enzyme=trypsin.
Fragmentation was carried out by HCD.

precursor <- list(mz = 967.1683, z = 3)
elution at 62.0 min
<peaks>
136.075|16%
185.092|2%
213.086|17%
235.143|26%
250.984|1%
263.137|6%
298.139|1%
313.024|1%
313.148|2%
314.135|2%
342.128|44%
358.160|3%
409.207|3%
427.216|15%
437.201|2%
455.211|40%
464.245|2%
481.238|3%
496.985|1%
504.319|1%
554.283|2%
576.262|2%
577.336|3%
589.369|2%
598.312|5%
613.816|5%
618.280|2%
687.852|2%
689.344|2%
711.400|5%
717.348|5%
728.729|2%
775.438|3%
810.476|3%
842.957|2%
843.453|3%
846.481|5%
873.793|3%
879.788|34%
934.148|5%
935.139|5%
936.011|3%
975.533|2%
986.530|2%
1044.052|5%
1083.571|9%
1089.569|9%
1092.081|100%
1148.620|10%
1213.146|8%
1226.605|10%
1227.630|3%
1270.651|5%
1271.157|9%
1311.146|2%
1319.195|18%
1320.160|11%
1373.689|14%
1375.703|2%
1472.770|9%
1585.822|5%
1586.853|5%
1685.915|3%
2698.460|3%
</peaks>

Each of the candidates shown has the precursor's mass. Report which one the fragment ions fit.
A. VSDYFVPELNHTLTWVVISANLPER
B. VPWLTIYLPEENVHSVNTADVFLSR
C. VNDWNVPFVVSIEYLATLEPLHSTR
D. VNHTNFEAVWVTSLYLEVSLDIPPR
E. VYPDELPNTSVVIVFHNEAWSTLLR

VYPDELPNTSVVIVFHNEAWSTLLR, listed as E. Tally of matched b and y ions: 0 for A, 0 for B, 0 for C, 0 for D and 20 for E.

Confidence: 99%
Assigned peaks: {"y19²⁺": 1092.081, "PDE internal": 342.128, "PDEL internal": 455.211, "y23³⁺": 879.788, "a2": 235.143, "y23²⁺": 1319.195, "PD internal": 213.086, "immonium Y": 136.075, "y11": 1373.689, "y10": 1226.605, "y20²⁺": 1148.620, "y9": 1089.569, "y19-NH3²⁺": 1083.571, "y12": 1472.770, "y22²⁺ 13C": 1271.157, "y21²⁺": 1213.146, "b2": 263.137, "b6": 717.348, "y10²⁺": 613.816, "y7": 846.481, "y13": 1585.822, "y24³⁺": 934.148, "y22²⁺": 1270.651, "DEL internal": 358.160, "y6": 775.438, "y16²⁺": 936.011, "y14²⁺ 13C": 843.453, "y17²⁺": 986.530, "y8": 975.533, "PNT internal": 313.148, "y14²⁺": 842.957, "a6": 689.344, "y5": 589.369, "PD-CO internal": 185.092}